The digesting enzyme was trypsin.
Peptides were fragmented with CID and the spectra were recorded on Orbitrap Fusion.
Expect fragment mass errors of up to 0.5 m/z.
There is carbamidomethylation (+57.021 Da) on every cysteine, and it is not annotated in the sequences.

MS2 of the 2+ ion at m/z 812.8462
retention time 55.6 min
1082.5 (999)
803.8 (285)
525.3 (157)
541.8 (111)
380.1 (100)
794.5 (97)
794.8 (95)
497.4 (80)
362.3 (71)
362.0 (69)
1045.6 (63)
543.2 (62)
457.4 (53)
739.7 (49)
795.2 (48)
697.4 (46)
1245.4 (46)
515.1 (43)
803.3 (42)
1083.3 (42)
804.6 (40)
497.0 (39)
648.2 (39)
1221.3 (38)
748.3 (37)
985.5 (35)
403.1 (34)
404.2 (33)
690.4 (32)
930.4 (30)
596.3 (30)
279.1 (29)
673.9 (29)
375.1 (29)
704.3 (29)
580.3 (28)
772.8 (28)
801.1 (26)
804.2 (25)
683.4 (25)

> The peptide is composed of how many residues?
Its length is 13 residues.

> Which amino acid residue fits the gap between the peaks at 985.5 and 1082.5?
The peaks are 97.0 apart, matching proline (P) with residue mass 97.1.

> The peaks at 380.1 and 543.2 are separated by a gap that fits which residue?
Taking the difference yields 163.1, in agreement with tyrosine (Y), residue mass 163.1.

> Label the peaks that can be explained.
y5	596.3
y6 +T	697.4
y8 +CQ	985.5
y9 +P	1082.5
y9++	541.8
y11++ +TY	673.9
b2 +YD	279.1
b3 +T	380.1
b4 +Y	543.2
b4-H2O	525.3
prec-H2O++	803.8

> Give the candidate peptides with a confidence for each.
YDTYPCQTNTFSK
Estimated probability: 0.99

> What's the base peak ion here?
At m/z 1082.5 the ion is y9, which denotes the last 9 residues (PCQTNTFSK), charge 1+.

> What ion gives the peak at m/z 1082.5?
m/z: 1082.5 | Ion: y9 | Description: the last 9 residues (PCQTNTFSK), charge 1+

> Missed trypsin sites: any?
There are none.